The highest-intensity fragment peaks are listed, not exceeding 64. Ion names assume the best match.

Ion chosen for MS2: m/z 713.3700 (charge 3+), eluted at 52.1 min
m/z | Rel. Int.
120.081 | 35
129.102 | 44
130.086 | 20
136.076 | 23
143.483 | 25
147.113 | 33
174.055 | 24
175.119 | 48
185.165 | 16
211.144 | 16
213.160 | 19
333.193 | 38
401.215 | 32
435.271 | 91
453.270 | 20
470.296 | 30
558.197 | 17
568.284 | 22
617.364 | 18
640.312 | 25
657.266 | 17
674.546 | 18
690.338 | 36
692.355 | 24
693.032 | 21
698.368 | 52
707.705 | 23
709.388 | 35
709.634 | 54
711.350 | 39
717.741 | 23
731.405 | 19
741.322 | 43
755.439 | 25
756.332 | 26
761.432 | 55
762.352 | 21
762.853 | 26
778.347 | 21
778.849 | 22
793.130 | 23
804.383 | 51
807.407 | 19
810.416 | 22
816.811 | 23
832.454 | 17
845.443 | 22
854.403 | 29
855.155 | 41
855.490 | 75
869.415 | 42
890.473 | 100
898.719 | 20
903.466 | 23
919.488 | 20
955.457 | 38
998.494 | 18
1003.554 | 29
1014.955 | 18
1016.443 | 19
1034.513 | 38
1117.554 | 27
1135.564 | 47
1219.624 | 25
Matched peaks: 120.081 F immonium | 129.102 y1-H2O | 130.086 y1-NH3 | 147.113 y1 | 333.193 y2 | 453.270 b4-NH3 | 470.296 b4 | 568.284 b10^2+ | 617.364 b5 | 707.705 precursor-NH3^3+ | 731.405 b6 | 761.432 y5 | 832.454 b7 | 890.473 y6 | 903.466 b15^2+ | 919.488 b8 | 1003.554 y7 | 1034.513 b9 | 1117.554 b10-H2O | 1135.564 b10 | 1219.624 y9
Best candidate: KLEVFNTSDTLESK[Glutaryl]VWK
Match confidence: 90%
Could also be: none found
Calculated mass: 2137.0943 Da
Explained intensity: 34%
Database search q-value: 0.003
From protein: Condensin complex subunit dpy-26 (dpy-26, G5EGE9)
Protein's organism: Caenorhabditis elegans
Order not shown by the fragments: K1-V4, S13-V15

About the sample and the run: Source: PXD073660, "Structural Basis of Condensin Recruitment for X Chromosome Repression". Taxon: Caenorhabditis elegans. The sample: treatment: BS3 cross-linking; dose: 0.5 mM BS3; extract: in-gel trypsin digest of cross-linked bands. Proteins were subjected to digestion with trypsin. Tandem mass spectra were obtained on Orbitrap Ascend.